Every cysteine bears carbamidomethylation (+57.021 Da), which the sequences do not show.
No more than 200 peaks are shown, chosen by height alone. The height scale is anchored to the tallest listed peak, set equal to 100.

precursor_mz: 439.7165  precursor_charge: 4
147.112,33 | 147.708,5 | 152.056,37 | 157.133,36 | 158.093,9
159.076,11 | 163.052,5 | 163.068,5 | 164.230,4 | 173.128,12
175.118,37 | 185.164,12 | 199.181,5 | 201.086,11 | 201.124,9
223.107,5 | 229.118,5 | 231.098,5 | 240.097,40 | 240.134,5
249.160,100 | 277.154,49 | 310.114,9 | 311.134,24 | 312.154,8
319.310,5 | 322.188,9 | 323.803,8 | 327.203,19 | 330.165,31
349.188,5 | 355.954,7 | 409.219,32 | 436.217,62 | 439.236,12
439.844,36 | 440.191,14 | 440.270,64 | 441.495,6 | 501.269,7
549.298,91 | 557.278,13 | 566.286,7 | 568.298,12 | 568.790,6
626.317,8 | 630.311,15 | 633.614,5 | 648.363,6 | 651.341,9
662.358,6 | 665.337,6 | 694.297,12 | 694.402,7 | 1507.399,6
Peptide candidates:
  DGHPVDEDRVQVSFR [0.90]
Mods: none; Molecular formula: C74H114N24O26; Precursor mass error: +1.9 ppm; Explained intensity: 13%; Bonds covered: 5 of 14; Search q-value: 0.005; Protein: Twitchin (unc-22, Q23551); Location: 6744-6758; Observed mass: 1754.837 Da
Annotated peaks:
175.118 → y1
409.219 → y3
311.134 → b6^2
568.298 → y9^2
310.114 → b3
158.093 → y1-NH3
322.188 → y2

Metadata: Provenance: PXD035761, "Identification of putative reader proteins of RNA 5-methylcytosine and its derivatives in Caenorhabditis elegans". Material from Caenorhabditis elegans was analysed. Conditions of this sample: material: whole worm lysate, RNA bait pulldown; time: gravid adult; medium: NGM plates with E. coli HB101. Protein cleavage by trypsin. MS/MS acquired on Q Exactive. Fragment peaks have been charge-reduced to 1+ wherever their charge could be determined.